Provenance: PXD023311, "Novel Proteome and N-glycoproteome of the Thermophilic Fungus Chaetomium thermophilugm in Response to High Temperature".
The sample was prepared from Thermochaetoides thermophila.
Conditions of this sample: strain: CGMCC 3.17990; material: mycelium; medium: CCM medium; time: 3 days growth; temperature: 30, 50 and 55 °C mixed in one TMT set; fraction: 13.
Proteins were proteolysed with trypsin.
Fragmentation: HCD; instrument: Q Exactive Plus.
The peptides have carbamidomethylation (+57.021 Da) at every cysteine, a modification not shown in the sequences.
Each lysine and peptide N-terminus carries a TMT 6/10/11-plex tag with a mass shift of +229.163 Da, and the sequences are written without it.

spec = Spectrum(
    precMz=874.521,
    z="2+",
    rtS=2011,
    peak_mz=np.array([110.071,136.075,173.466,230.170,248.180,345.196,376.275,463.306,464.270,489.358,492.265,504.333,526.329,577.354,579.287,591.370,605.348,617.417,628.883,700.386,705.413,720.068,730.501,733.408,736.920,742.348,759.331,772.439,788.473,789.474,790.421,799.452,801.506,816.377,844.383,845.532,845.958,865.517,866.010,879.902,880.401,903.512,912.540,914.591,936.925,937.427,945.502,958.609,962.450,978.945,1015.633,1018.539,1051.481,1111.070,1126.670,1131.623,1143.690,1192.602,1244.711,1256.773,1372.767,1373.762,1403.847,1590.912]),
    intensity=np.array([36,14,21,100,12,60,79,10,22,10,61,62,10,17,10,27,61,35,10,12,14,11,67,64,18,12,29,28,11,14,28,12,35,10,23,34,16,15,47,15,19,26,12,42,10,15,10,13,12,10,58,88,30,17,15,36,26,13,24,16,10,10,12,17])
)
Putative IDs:
* DFLQGLDLIQK, probability 0.99
PTMs: only the fixed ones | Molecular formula: C75[13C]8H136N16[15N]2O22 | Calculated monoisotopic mass: 1747.0286 Da | Explained intensity: 64% | Organism: Chaetomium thermophilum
Matched peaks:
- cleaved tag, 230.170
- b1, 345.196
- y1, 376.275
- a2, 464.270
- b2, 492.265
- y2, 504.333
- a3, 577.354
- b3, 605.348
- y3, 617.417
- a4, 705.413
- y4, 730.501
- b4, 733.408
- b5, 790.421
- y5, 845.532
- prec-H2O++, 865.517
- prec-NH3++, 866.010
- b6, 903.512
- y6, 958.609
- y7, 1015.633
- b7, 1018.539
- y8-NH3, 1126.670
- b8, 1131.623
- y8, 1143.690
- b9, 1244.711
- y9, 1256.773
- b10, 1372.767
- b10 M+1, 1373.762
- y10, 1403.847